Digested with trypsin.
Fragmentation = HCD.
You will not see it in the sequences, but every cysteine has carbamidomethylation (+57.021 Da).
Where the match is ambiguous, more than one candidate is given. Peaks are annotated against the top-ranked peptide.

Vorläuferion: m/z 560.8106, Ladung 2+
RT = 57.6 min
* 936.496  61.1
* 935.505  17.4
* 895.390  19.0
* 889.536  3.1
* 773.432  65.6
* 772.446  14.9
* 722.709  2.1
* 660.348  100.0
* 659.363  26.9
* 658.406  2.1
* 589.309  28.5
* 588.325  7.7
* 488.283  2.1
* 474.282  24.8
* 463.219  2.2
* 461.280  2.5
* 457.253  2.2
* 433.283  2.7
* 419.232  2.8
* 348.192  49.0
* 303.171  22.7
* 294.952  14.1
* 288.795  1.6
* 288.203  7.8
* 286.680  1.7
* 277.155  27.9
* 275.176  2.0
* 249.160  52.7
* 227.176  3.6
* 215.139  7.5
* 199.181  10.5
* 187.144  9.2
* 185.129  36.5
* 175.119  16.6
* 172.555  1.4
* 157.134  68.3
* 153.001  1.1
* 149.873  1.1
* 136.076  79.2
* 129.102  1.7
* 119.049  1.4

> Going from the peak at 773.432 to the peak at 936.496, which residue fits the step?
Here the gap is 163.064, a match for tyrosine (Y) with its residue mass of 163.063.

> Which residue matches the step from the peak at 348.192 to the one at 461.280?
The interval measures 113.088 and matches leucine or isoleucine (L/I), residue mass 113.084.

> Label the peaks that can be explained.
* 175.119 = y1
* 288.203 = y2
* 474.282 = y3
* 589.309 = y4
* 660.348 = y5
* 773.432 = y6
* 936.496 = y7
* 185.129 = b2
* 348.192 = b3
* 461.280 = b4
* 457.253 = y3-NH3
* 157.134 = a2
* 433.283 = a4
* 249.160 = int. LY-CO
* 277.155 = int. LY
* 463.219 = int. YLAN(deam)
* 136.076 = imm(Y)

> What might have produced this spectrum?
1. ALYLAN(deam)WIR: 0.99

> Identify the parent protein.
ER lumen protein-retaining receptor 3 (KDELR3, O43731), residues 160 to 168.

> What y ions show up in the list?
y1, y2, y3, y4, y5, y6 and y7.

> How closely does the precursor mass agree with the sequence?
The calculated value is m/z 560.8111, and the resulting error is -0.9 ppm.

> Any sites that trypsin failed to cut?
No site was missed.